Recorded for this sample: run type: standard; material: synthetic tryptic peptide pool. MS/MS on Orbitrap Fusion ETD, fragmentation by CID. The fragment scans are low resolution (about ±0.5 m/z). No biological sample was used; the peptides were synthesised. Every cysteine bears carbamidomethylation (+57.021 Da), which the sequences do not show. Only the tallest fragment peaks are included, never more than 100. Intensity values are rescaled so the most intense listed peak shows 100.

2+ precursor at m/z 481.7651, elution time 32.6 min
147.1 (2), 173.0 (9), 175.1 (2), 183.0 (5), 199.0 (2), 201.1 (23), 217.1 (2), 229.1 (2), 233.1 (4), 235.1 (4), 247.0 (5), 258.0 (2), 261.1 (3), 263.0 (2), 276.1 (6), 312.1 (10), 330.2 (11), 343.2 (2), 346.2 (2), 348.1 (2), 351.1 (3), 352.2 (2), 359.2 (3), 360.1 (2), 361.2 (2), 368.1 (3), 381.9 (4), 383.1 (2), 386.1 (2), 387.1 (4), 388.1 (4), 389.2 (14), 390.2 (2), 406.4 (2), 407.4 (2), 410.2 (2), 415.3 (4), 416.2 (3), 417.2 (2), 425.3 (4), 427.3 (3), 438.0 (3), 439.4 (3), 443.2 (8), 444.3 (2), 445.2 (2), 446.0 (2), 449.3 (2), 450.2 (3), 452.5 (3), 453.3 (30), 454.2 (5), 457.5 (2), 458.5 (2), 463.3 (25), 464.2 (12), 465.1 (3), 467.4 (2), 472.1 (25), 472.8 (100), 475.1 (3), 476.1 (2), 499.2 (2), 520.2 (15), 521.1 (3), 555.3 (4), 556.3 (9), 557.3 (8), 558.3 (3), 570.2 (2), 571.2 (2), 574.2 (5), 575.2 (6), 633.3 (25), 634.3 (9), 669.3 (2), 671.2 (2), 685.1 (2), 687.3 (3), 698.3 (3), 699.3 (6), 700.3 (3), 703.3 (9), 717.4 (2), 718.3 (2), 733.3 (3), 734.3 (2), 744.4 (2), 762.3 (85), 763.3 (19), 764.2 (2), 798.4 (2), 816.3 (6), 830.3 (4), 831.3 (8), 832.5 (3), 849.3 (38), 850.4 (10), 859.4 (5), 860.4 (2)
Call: LSELMLEK
ID confidence: 99%
Mods: none | Monoisotopic mass: 961.5154 Da | Intensity explained: 59% | Neutral mass: 961.516 Da
Matched peaks: y1 147.1 | y2 276.1 | y3 389.2 | y4 520.2 | y5 633.3 | y6 762.3 | y7 849.3 | b2 201.1 | b3 330.2 | b4 443.2 | b5 574.2 | b6 687.3 | b7 816.3 | y6-18 744.4 | b2-18 183.0 | b3-18 312.1 | b5-18 556.3 | b6-18 669.3 | b7-18 798.4 | a2 173.0 | parent-18^2+ 472.8 | y3 M+1 390.2 | b4 M+1 444.3 | y4 M+1 521.1 | y5 M+1 634.3 | y6 M+1 763.3 | y7 M+1 850.4